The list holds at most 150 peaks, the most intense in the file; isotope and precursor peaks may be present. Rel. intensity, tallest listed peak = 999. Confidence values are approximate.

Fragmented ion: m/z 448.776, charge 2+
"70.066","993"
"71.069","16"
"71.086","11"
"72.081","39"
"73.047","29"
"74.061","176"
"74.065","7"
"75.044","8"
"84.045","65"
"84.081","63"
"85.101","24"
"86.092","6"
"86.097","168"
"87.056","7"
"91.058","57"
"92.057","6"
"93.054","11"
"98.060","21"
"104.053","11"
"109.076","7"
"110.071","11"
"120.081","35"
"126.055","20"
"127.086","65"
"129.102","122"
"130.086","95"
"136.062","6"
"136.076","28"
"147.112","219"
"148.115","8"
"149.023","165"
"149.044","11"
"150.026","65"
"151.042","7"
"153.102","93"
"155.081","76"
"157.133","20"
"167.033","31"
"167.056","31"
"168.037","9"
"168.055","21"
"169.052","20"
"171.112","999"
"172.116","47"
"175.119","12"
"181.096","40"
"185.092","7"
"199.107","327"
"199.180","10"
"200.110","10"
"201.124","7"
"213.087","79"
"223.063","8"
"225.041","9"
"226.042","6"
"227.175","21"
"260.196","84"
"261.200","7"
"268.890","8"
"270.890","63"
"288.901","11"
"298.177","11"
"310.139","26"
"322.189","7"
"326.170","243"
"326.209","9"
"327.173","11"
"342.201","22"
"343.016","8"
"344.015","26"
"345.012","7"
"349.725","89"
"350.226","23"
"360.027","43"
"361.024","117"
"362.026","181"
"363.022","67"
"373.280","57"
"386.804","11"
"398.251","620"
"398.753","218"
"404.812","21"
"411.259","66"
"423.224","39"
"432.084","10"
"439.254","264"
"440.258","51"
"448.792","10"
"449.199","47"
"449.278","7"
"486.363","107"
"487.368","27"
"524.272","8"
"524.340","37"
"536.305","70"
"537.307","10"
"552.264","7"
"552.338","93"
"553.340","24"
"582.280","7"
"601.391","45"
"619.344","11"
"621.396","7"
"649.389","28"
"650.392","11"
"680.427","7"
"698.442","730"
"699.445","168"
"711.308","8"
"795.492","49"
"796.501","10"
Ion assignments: 70.066 is imm P; 71.069 is imm P 13C; 74.061 is a1; 84.081 is imm K-NH3; 86.097 is imm L/I; 129.102 is y1-H2O; 130.086 is y1-NH3; 147.112 is y1; 148.115 is y1 13C; 171.112 is a2; 172.116 is a2 13C; 181.096 is b2-H2O; 185.092 is int PD-CO; 199.107 is b2; 199.180 is int IL-CO; 200.110 is b2 13C; 213.087 is int PD; 227.175 is int IL; 260.196 is y2; 261.200 is y2 13C; 310.139 is int PPD; 326.170 is int PDI; 327.173 is int PDI 13C; 342.201 is int DIL; 349.725 is y6^2+; 350.226 is y6^2+ 13C; 373.280 is y3; 398.251 is y7^2+; 398.753 is y7^2+ 13C; 423.224 is int PPDI; 439.254 is int PDIL; 440.258 is int PDIL 13C; 486.363 is y4; 487.368 is y4 13C; 524.272 is b5; 536.305 is int PPDIL; 537.307 is int PPDIL 13C; 552.338 is int PDILI; 553.340 is int PDILI 13C; 601.391 is y5; 619.344 is b6-H2O; 649.389 is int PPDILI; 650.392 is int PPDILI 13C; 680.427 is y6-H2O; 698.442 is y6; 699.445 is y6 13C; 795.492 is y7; 796.501 is y7 13C
Sequence: TPPDILIK, probability 99%
PTMs: none | Formula: C42H73N9O12 | Explained intensity: 78% | Backbone bonds with an ion: 7 of 7 | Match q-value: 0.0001 | Protein: Ribosome-interacting GTPase 1 (RBG1, P39729) | Location: 176-183 | Residues whose order the peaks leave open: none

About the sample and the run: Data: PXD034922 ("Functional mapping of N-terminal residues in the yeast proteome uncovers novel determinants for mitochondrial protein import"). The analysed material came from Saccharomyces cerevisiae. Sample details: strain: BY4741; material: cells; genotype: ARD1-protein A tagged; treatment: bait Ard1p (NatA); extract: IgG affinity purification of translating ribosomes (sel-TRAP). Digestion enzyme: trypsin. The measurements used Q Exactive as the mass spectrometer and HCD for fragmentation.